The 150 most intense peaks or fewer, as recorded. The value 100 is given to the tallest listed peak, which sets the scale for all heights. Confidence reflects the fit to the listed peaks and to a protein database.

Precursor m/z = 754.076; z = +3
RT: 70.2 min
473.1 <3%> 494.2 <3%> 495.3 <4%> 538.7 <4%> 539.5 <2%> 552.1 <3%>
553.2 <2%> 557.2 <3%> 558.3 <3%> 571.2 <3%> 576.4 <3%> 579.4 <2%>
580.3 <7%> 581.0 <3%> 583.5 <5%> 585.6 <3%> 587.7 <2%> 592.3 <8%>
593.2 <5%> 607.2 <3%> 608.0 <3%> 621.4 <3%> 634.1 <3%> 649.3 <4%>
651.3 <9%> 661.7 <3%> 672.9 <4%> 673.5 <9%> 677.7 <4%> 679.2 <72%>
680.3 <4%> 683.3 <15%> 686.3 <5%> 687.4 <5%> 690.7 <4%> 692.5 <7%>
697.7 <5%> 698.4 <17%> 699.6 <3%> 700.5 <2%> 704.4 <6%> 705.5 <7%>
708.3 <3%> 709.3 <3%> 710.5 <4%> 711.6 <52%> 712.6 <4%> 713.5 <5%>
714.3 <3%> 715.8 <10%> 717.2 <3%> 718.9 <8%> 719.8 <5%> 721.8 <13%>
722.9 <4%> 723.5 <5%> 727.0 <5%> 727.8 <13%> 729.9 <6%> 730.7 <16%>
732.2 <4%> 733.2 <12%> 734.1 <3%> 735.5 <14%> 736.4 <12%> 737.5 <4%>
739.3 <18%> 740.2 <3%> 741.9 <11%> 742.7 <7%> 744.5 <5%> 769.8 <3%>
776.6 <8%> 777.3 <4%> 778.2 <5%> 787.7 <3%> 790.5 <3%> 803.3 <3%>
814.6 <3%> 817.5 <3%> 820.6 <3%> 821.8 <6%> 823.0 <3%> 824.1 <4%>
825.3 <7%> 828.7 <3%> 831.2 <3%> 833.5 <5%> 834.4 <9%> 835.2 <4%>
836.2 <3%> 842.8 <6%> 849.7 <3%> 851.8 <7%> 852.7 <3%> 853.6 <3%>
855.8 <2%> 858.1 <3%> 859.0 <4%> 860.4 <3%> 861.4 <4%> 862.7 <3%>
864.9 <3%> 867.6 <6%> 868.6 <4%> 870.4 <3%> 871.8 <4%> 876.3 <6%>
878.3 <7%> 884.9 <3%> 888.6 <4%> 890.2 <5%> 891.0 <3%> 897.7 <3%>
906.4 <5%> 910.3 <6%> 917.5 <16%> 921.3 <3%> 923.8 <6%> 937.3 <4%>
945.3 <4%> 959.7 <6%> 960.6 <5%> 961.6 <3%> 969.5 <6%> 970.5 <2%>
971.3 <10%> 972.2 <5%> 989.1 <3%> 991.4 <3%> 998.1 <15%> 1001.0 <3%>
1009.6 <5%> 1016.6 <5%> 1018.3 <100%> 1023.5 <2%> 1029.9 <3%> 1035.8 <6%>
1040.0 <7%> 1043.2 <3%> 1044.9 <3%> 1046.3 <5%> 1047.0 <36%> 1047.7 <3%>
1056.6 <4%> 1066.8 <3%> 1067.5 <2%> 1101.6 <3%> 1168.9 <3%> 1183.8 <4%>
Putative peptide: (+57.02)-APPPVAYNPIHSPSYPLAAIK
ID confidence: unlikely, 30%
Precursor neutral mass: 2259.206 Da
Labelled peaks:
ion	m/z
y11++	592.3
y19++	1018.3
y19+++	679.2
y20+++	711.6
b12++	651.3
b7-H2O	735.5

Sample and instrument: Sample source (organism): Mus musculus. Conditions of this sample: strain: C57BL/6J; material: soleus muscle; treatment: hypergravity. The protease used was trypsin. Run on LTQ Orbitrap Elite. MS2 resolution: low (0.5 m/z tolerance).